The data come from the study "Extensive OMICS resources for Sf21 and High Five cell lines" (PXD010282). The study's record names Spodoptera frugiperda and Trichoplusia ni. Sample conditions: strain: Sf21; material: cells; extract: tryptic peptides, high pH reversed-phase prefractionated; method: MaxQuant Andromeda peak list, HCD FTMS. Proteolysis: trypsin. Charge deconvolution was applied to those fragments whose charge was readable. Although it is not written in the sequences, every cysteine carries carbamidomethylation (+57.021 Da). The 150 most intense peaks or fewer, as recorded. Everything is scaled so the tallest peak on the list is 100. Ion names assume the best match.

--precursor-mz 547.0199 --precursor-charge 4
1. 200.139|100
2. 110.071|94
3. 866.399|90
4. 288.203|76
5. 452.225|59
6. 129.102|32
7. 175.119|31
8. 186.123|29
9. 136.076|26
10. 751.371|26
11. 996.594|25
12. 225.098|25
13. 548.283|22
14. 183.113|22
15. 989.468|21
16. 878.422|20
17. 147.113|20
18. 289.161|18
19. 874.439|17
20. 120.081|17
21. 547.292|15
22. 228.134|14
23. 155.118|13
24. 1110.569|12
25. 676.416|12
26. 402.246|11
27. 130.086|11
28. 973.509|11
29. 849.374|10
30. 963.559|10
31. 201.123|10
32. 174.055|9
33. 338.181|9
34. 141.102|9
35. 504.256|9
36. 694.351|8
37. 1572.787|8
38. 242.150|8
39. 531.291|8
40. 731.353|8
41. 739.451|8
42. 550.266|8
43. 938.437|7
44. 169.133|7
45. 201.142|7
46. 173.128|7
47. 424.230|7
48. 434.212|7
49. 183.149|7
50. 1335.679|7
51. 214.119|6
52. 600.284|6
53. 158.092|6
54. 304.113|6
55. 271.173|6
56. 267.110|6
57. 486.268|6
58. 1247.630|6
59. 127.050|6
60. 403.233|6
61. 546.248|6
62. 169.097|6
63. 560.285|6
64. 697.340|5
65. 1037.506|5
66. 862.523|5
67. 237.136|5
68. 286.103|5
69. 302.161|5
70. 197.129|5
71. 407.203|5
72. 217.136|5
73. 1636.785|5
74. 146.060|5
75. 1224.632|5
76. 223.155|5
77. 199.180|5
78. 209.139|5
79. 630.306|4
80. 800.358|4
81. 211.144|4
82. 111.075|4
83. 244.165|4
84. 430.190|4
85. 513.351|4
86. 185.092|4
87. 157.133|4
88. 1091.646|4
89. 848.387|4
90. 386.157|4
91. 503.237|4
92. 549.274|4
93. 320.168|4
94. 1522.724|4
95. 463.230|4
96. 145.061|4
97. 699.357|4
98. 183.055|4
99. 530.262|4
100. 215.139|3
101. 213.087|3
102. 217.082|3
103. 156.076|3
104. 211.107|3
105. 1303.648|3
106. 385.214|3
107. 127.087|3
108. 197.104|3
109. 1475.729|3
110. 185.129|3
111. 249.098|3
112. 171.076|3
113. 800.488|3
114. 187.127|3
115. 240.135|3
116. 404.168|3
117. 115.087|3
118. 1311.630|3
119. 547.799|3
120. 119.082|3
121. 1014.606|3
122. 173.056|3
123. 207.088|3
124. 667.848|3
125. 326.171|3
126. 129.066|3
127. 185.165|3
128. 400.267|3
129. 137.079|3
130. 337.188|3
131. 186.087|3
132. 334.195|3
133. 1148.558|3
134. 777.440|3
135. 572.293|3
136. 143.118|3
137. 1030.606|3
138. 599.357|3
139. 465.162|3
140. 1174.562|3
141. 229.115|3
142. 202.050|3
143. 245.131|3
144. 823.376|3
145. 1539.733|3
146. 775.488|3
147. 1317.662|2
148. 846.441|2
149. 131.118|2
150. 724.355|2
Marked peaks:
175.119 → y1
288.203 → y2
403.233 → y3
550.266 → y4
938.437 → y7
1037.506 → y8
1174.562 → y9
1311.630 → y10
1539.733 → y12
1636.785 → y13
225.098 → b2
338.181 → b3
452.225 → b4
549.274 → b5
874.439 → b8
1148.558 → b10
1247.630 → b11
1522.724 → b13
158.092 → y1-NH3
271.173 → y2-NH3
385.214 → y3-H2O
486.268 → y4-CH4SO
973.509 → y8-CH4SO
1110.569 → y9-CH4SO
1475.729 → y12-CH4SO
1572.787 → y13-CH4SO
207.088 → b2-H2O
320.168 → b3-H2O
434.212 → b4-H2O
197.104 → a2
424.230 → a4
846.441 → a8
326.171 → int PVE
386.157 → int EHH-H2O
404.168 → int EHH
463.230 → int PVEH
503.237 → int VEHH
560.285 → int PPVEH
600.284 → int PVEHH
697.340 → int PPVEHH
699.357 → int PVEHHV
110.071 → H immonium
111.075 → H immonium 13C
ID: HSLNPPVEHHVGW[Dioxidation]IM[Oxidation]DIR
Conf.: 85%
Lower-ranked matches: other - 15%
Modified residues: dioxidation on W13 and oxidation on M15
Formula: C96H145N29O28S
Precursor mass error: -1.4 ppm